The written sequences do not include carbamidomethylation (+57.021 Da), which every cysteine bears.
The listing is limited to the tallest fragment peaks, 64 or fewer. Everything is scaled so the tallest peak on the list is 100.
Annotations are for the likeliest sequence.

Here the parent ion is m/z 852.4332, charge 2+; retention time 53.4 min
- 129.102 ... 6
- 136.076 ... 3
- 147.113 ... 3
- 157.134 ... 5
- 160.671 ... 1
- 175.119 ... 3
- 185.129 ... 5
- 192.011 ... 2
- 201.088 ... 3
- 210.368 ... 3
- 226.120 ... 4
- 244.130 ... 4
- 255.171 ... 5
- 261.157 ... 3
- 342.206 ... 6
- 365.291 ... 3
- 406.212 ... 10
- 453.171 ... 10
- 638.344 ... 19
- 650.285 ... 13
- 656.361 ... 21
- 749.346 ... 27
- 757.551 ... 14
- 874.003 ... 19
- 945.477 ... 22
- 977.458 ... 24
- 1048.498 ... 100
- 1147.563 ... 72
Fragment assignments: y_1-H2O 129.102 | y_1 147.113 | a_2 157.134 | b_2 185.129 | int. AE 201.088 | int. DK 244.130 | y_3 406.212 | y_11²⁺ 638.344 | y_5 650.285 | b_6 656.361 | y_6 749.346 | y_8 977.458 | y_9 1048.498 | y_10 1147.563
Peptide candidates:
- ALEDKVAEVVEDCVK | 0.99
PTMs: only the fixed ones
Chemical formula: C72H122N18O27S
Theoretical neutral mass: 1702.8448 Da
Error: +4.2 ppm
Backbone bonds with an ion: 9 of 14
Order not fixed by the main ion series: A1-L2, E3-D4, E8-V9, E11-D12, C13-V14

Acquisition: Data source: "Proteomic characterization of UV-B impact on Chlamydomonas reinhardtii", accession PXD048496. Sample from Chlamydomonas reinhardtii. Sample conditions: material: cells, membrane-enriched pellet; treatment: UV-B; time: 16 h; medium: High Salt Medium. Digestion of the proteins employed trypsin. Measured on Q Exactive HF.